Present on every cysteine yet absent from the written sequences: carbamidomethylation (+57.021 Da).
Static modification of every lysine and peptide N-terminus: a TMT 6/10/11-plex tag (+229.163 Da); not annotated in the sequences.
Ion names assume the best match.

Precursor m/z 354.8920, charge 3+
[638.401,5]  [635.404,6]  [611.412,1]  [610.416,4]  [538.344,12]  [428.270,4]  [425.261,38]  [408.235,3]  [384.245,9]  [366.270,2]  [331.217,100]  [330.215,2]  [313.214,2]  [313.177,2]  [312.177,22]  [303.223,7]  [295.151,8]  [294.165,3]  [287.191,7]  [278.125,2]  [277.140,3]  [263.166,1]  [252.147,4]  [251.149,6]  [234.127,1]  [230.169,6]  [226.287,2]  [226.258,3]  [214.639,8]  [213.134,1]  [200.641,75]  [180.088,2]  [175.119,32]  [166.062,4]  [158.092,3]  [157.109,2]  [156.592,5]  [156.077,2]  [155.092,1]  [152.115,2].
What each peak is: [(175.119, "y1"), (312.177, "y2"), (156.592, "y2++"), (425.261, "y3"), (213.134, "y3++"), (538.344, "y4"), (331.217, "b1"), (428.270, "b2"), (638.401, "b4"), (157.109, "y1-H2O"), (158.092, "y1-NH3"), (294.165, "y2-H2O"), (295.151, "y2-NH3"), (408.235, "y3-NH3"), (303.223, "a1"), (610.416, "a4"), (251.149, "IH internal"), (230.169, "cleaved tag")]
Candidates:
1) TPPIIHR (confidence 99%)
Mods: only the fixed ones | Chemical formula: C46[13C]4H84N13[15N]O11 | Monoisotopic mass: 1061.6549 Da | Matched intensity: 65% | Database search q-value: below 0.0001 | Precursor neutral mass: 1061.654 Da

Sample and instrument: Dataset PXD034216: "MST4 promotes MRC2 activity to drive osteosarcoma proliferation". The sample material stems from Homo sapiens. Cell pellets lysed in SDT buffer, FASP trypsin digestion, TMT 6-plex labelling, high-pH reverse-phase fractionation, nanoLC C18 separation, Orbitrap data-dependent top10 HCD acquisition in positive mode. Digestion was done with trypsin. MS instrument: Orbitrap Fusion | fragmentation: HCD.